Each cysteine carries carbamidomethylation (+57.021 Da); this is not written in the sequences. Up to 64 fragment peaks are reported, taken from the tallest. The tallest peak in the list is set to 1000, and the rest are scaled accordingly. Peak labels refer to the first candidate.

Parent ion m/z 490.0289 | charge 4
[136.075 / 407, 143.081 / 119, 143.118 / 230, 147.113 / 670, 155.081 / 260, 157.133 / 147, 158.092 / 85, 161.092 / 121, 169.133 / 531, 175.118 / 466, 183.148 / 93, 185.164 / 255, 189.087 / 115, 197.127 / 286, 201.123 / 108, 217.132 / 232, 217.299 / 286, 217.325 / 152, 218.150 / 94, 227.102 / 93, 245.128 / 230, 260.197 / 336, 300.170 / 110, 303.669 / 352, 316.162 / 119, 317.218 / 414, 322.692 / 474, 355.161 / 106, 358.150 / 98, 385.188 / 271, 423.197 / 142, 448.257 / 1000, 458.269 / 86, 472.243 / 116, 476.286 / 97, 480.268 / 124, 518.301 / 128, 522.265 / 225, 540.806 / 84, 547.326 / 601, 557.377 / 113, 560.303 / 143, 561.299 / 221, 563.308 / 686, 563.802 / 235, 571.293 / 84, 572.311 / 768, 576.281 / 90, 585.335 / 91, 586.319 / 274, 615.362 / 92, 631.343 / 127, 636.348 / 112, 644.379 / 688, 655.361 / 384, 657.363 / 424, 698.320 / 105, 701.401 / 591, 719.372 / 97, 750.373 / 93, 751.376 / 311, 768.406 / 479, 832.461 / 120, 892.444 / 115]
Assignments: {"147.113": "y1", "260.197": "y2", "317.218": "y3", "448.257": "y4", "547.326": "y5", "644.379": "y6", "322.692": "y6^2", "701.401": "y7", "561.299": "b5", "480.268": "b8^2", "572.311": "b10^2", "657.363": "b12^2", "563.308": "b10-H2O^2", "563.802": "b10-NH3^2", "155.081": "internal GP", "169.133": "internal PV-CO", "197.127": "internal PV", "201.123": "internal SL", "227.102": "internal EP", "385.188": "internal GPVM"}
Possible peptides:
#1 KTM[Oxidation]IAIREPSLGPVMGIK (99%)
Modified residues: oxidation on M3; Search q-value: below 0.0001; Protein: Formate--tetrahydrofolate ligase (fhs, Q59925); Neutral mass: 1956.086 Da

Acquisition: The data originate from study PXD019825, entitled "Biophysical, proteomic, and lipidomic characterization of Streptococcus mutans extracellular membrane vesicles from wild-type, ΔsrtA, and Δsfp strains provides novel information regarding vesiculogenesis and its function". This one is from Streptococcus mutans serotype C. Recorded for this sample: material: cytoplasmic membrane; medium: Terleckyj defined medium; genotype: wild type. Proteolytic enzyme: trypsin. Spectra were acquired on Q Exactive HF.